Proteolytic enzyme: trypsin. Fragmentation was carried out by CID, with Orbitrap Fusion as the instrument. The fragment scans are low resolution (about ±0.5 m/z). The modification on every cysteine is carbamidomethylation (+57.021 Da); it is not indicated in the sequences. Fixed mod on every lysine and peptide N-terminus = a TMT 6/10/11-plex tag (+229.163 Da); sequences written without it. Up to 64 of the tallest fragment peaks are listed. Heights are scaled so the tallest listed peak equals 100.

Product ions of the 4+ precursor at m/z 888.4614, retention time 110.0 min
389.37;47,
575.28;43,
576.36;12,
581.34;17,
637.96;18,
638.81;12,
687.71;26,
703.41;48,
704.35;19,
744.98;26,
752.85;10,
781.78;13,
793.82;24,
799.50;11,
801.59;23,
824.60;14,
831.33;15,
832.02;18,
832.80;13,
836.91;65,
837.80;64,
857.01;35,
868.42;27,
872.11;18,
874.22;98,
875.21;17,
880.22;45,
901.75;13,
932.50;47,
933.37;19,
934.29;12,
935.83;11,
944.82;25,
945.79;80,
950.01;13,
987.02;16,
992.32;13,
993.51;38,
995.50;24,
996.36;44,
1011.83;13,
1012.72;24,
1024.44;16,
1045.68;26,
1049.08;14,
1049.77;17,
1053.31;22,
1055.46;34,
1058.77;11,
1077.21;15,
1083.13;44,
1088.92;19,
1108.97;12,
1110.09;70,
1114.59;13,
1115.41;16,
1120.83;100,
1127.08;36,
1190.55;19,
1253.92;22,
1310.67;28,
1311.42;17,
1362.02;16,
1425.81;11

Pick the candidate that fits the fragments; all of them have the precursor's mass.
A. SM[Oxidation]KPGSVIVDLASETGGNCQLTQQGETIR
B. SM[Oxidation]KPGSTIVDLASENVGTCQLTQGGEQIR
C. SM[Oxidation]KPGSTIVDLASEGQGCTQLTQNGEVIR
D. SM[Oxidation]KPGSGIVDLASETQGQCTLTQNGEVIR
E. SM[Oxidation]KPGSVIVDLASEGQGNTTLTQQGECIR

Answer: A
For the b and y ions, the match counts are 22 for A, 5 for B, 6 for C, 4 for D and 9 for E.

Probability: 0.98
Ions assigned: 389.37 = y_3 +TIR; 575.28 = y_5 +GE; 703.41 = y_6 +Q; 831.33 = y_7 +Q; 932.50 = y_8 +T; 1045.68 = y_9 +L; 752.85 = y_13^2+; 781.78 = y_14^2+ +G; 832.02 = y_15^2+ +T; 581.34 = b_7^2+; 637.96 = b_8^2+ +I; 687.71 = b_9^2+ +V; 744.98 = b_10^2+ +D; 801.59 = b_11^2+ +L; 836.91 = b_12^2+ +A; 995.50 = b_15^2+ +SET; 1110.09 = b_18^2+ +GGN; 1253.92 = b_20^2+ +CQ; 1310.67 = b_21^2+ +L; 576.36 = y_5 iso1; 704.35 = y_6 iso1; 933.37 = y_8 iso1